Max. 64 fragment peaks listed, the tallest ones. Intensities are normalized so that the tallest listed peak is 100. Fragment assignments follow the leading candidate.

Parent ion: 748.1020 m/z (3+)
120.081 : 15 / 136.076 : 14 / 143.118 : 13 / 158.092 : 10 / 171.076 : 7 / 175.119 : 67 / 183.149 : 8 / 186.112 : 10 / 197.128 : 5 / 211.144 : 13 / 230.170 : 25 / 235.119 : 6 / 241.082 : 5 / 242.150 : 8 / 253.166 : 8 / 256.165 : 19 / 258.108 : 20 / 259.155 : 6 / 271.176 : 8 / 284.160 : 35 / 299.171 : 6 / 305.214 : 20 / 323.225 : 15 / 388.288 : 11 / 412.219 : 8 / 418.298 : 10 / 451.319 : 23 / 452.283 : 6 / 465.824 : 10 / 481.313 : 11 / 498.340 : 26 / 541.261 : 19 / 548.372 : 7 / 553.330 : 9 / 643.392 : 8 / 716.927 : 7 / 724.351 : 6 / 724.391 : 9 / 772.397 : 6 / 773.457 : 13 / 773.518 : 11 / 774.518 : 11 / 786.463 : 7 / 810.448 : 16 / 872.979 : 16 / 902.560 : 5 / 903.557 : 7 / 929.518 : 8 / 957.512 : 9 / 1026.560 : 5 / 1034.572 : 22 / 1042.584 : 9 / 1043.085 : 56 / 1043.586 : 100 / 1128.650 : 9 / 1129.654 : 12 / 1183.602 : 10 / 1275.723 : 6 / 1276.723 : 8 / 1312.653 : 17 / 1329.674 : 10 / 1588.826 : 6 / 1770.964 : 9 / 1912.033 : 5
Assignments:
m/z 175.12: y1
m/z 498.34: y4
m/z 465.82: y5(2+)
m/z 643.39: y8(2+)
m/z 716.93: y9(2+)
m/z 171.08: b2
m/z 284.16: b3
m/z 412.22: b4
m/z 541.26: b5
m/z 810.45: b7
m/z 957.51: b8
m/z 1183.60: b10
m/z 1312.65: b11
m/z 872.98: b12(2+)
m/z 158.09: y1-NH3
m/z 271.18: y2-NH3
m/z 481.31: y4-NH3
m/z 786.46: y10-NH3(2+)
m/z 256.17: a3
m/z 929.52: a8
m/z 299.17: internal GLQ
m/z 120.08: immonium F
m/z 305.21: cleaved tag
Suggested sequence: [Acetyl]-AGLQELRFPEEK[TMTpro]PLLR - 0.99
Bond coverage: 10 of 15 | Observed mass: 2241.284 Da | Order not shown by the fragments: A1-G2, L6-R7, P9-E10, P13-L15

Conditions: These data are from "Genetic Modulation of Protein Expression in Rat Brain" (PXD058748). The specimen is from Rattus norvegicus. Sample conditions: material: whole brain. The enzyme used for digestion was trypsin. Spectra were acquired by HCD fragmentation; the instrument was Orbitrap Fusion.